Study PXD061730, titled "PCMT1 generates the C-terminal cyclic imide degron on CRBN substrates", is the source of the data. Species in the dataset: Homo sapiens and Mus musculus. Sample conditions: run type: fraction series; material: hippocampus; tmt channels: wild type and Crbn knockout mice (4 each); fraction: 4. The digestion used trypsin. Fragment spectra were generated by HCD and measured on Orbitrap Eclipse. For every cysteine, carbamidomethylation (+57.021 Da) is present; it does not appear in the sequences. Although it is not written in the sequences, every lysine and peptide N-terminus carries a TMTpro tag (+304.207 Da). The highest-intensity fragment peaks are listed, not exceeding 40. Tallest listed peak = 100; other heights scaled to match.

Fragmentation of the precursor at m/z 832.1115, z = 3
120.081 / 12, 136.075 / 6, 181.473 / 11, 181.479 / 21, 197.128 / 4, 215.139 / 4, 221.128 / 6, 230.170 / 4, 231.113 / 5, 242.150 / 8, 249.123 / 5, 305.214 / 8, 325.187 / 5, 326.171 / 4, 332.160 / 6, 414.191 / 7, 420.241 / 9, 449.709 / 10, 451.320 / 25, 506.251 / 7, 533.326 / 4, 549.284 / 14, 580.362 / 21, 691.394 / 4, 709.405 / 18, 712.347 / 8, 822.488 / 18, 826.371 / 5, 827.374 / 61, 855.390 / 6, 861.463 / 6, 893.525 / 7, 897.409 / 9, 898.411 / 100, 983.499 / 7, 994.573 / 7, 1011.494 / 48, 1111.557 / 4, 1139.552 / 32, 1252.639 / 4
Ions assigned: 120.081: F immonium, 136.075: Y immonium, 197.128: internal IT-H2O, 215.139: internal IT, 221.128: internal TF-CO, 231.113: internal TF-H2O, 242.150: internal LQ, 249.123: internal TF, 305.214: whole tag, 420.241: b1, 451.320: y1, 549.284: b2, 580.362: y2, 691.394: y3-H2O, 709.405: y3, 712.347: b3, 822.488: y4, 827.374: b4, 893.525: y5, 898.411: b5, 983.499: a6, 994.573: y6, 1011.494: b6, 1111.557: a7, 1139.552: b7, 1252.639: b8
Sequences that fit:
1. DEYDALQITFTALEEK (firm, 99%)
PTMs: only the fixed ones | Formula: C100[13C]14H178N20[15N]4O37 | Precursor mass error: -0.4 ppm | Explained intensity: 81% | Protein: Autophagy-related protein 16-1 (Atg16l1, Q8C0J2) | Protein's organism: Mus musculus | Measured neutral mass: 2493.313 Da